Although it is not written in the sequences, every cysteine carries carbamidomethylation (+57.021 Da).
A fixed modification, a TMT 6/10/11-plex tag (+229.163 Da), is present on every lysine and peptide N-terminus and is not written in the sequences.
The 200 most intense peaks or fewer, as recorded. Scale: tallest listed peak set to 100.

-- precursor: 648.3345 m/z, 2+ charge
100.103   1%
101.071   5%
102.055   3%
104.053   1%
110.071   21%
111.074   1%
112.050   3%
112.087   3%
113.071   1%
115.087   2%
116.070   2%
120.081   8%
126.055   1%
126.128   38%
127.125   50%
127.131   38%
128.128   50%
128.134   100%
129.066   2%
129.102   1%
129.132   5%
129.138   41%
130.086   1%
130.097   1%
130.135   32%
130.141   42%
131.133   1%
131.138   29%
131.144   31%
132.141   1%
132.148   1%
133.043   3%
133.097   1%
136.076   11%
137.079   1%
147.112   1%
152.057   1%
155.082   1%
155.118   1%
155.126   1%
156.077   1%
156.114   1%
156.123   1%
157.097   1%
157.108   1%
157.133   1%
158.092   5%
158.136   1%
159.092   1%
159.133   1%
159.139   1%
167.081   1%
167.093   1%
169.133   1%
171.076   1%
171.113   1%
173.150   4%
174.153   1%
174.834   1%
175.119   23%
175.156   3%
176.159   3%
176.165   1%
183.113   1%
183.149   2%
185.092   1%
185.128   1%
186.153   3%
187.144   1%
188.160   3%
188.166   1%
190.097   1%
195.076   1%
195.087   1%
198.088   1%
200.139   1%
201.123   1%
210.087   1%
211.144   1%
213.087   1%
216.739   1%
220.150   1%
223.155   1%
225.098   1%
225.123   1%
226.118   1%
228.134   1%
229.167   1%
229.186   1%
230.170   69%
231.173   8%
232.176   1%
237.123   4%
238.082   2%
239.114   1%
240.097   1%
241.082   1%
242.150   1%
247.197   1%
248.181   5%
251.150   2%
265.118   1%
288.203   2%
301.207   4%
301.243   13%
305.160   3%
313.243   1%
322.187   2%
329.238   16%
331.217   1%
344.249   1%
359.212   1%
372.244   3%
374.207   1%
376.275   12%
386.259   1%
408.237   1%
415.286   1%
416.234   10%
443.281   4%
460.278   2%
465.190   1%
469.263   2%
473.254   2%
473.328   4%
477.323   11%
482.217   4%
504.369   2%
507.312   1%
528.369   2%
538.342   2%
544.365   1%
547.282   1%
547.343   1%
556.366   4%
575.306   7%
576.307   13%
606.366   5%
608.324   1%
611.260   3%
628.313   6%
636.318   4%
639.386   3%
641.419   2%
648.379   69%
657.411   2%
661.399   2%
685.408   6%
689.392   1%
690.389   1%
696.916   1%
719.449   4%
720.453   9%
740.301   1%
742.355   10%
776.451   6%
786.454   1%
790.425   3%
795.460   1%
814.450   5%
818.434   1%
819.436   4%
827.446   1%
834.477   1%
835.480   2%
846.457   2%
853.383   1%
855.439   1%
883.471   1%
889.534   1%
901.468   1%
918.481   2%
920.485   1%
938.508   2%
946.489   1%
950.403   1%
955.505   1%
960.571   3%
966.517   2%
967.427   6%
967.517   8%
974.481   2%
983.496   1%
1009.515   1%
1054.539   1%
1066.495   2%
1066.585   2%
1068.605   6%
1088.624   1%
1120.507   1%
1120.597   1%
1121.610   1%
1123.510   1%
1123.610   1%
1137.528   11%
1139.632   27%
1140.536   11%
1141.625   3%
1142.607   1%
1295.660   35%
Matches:
1. VNLEECFR (confident)
Mods: only the fixed ones
Formula: C53[13C]4H91N14[15N]O17S
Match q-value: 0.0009
Labelled peaks: Imm-E 102.055, Imm-R-NH3 112.087, Imm-F 120.081, reporter ion 126.128, reporter ion 127.125, reporter ion 127.131, reporter ion 128.128, reporter ion 128.134, reporter ion 129.132, reporter ion 129.138, reporter ion 130.135, reporter ion 130.141, reporter ion 131.133, reporter ion 131.138, reporter ion 131.144, reporter ion iso1 132.141, reporter ion iso1 132.148, Imm-C(cam) 133.043, y1-H2O 157.108, y1-NH3 158.092, y1 175.119, tag ion 230.170, tag ion iso1 231.173, tag ion iso2 232.176, a1 301.243, y2-NH3 305.160, y2 322.187, b1 329.238, a2 415.286, b2 443.281, y3-NH3 465.190, y3 482.217, a3 528.369, b3 556.366, y4 611.260, a4 657.411, b4 685.408, y5 740.301, a5 786.454, b5 814.450, y6 853.383, a6 946.489, y7-NH3 950.403, y7 967.427, b6 974.481, precursor 1295.660

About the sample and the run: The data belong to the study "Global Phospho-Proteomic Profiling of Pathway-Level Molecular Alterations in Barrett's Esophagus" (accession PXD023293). organism=Homo sapiens. Sample conditions: material: esophageal biopsy; multiplexed: Barrett's esophagus, paired adjacent normal and non-Barrett's control biopsies. The proteins were cleaved with trypsin. Instrument of acquisition: Q Exactive HF-X. These are deconvoluted peaks, so an ion of higher charge, the precursor included, can appear at its 1+ m/z.